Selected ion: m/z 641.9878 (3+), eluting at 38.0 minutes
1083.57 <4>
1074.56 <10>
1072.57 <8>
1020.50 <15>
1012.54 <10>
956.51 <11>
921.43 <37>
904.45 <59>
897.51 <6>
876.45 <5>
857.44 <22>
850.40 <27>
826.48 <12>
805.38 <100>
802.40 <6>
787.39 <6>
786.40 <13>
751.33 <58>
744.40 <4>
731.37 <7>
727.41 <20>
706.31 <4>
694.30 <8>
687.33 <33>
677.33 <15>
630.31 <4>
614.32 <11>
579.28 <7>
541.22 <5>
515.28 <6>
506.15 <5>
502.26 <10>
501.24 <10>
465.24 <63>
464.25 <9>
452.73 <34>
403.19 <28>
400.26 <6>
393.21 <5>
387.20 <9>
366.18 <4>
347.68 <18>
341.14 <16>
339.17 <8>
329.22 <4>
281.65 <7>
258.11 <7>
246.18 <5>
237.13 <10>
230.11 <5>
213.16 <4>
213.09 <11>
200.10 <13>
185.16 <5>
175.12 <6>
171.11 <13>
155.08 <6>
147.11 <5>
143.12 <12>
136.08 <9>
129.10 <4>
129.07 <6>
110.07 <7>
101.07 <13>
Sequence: HVEVPDQVVAVGDDAM(ox)VK (confidence 0.99)
Elemental formula: C82H134N22O29S | Theoretical neutral mass: 1922.9408 Da | Error: +0.4 ppm | Matched intensity: 77% | Backbone bonds with an ion: 16 of 17 | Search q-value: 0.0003 | From protein: Small ribosomal subunit protein bS1 (rpsA, P9WH43) | Position in protein: 330-347 | Precursor neutral mass: 1922.942 Da
Matched peaks: 147.11 (y1) | 246.18 (y2) | 393.21 (y3) | 464.25 (y4) | 579.28 (y5) | 694.30 (y6) | 751.33 (y7) | 850.40 (y8) | 921.43 (y9) | 1020.50 (y10) | 237.13 (b2) | 366.18 (b3) | 465.24 (b4) | 281.65 (b5²⁺) | 677.33 (b6) | 339.17 (b6²⁺) | 805.38 (b7) | 403.19 (b7²⁺) | 904.45 (b8) | 452.73 (b8²⁺) | 502.26 (b9²⁺) | 1074.56 (b10) | 129.10 (y1-H2O) | 329.22 (y3-CH4SO) | 400.26 (y4-CH4SO) | 515.28 (y5-CH4SO) | 630.31 (y6-CH4SO) | 687.33 (y7-CH4SO) | 786.40 (y8-CH4SO) | 857.44 (y9-CH4SO) | 956.51 (y10-CH4SO) | 876.45 (a8) | 143.12 (int. VA-CO) | 171.11 (int. VA) | 213.09 (int. PD) | 341.14 (int. PDQ) | 101.07 (Q immonium) | 110.07 (H immonium)
Apparently also in the isolation window: GAAADAVLLNPDR [z=2] - 129.07 (b2) | 175.12 (y1) | 200.10 (b3) | 387.20 (y3) | 501.24 (y4) | 614.32 (y5) | 727.41 (y6) | 826.48 (y7) | 897.51 (y8) | 1012.54 (y9) | 1083.57 (y10)

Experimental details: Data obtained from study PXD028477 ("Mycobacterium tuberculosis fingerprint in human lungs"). The study's record names Homo sapiens and Mycobacterium tuberculosis H37Rv. Sample conditions: material: exhaled breath condensate; extract: total protein, trypsin digest. enzyme=trypsin. Acquired on Q Exactive HF-X.